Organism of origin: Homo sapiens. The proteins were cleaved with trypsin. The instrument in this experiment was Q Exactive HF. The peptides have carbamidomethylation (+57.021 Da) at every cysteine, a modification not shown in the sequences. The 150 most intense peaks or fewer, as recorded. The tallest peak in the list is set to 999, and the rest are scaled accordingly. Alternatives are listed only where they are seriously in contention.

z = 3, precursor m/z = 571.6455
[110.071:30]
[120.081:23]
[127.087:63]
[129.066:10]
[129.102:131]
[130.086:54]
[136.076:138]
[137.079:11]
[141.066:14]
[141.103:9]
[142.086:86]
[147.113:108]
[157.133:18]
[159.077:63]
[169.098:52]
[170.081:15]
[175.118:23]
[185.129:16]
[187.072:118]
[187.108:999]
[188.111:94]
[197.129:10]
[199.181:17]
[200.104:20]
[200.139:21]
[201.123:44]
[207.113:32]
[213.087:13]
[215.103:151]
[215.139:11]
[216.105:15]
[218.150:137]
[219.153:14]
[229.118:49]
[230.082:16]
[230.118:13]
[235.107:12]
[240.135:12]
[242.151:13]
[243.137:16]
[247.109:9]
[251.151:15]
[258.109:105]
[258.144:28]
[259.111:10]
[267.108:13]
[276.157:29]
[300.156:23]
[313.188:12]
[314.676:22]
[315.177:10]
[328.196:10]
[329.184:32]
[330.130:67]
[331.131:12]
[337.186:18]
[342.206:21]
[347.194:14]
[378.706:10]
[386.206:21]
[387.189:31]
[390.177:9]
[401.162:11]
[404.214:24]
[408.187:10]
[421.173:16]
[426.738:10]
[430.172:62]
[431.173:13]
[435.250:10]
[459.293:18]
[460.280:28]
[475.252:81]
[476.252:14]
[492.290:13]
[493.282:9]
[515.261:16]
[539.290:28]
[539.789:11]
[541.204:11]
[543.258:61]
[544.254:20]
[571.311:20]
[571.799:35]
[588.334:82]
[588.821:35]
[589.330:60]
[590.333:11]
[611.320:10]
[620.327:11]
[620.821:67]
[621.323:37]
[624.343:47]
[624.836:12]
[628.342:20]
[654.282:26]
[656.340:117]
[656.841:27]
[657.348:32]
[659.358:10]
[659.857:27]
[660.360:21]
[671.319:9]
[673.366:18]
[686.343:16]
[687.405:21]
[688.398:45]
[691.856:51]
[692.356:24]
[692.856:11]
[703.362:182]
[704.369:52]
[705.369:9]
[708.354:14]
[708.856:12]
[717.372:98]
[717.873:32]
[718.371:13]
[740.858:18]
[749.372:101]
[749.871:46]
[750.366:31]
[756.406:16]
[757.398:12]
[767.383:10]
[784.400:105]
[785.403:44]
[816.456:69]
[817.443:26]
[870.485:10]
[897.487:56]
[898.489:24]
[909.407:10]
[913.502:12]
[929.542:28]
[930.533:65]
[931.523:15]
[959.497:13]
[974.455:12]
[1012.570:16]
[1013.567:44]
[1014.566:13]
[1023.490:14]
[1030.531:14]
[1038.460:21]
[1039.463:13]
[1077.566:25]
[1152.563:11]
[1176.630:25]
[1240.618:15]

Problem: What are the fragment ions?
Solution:
110.071 Imm-H
129.102 y1-H2O
130.086 y1-NH3
136.076 Imm-Y
137.079 Imm-Y isotope
147.113 y1
258.144 y2-H2O
276.157 y2
300.156 int. DLA
313.188 int. LAQ
342.206 int. LLD
386.206 y3-H2O
387.189 y3-NH3
404.214 y3
430.172 b3
431.173 b3 isotope
475.252 y4
476.252 y4 isotope
492.290 int. HLLQ
515.261 a4
543.258 b4
588.334 y5
628.342 a5
656.340 b5
657.348 b5 isotope
686.343 y6-NH3
703.362 y6
704.369 y6 isotope
705.369 y6 2nd isotope
756.406 a6
767.383 b6-NH3
784.400 b6
785.403 b6 isotope
816.456 y7
897.487 b7
898.489 b7 isotope
929.542 y8

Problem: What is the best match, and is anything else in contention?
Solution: YEHLLQLLDLAQEK
Confidence: 99%
Other possibilities: none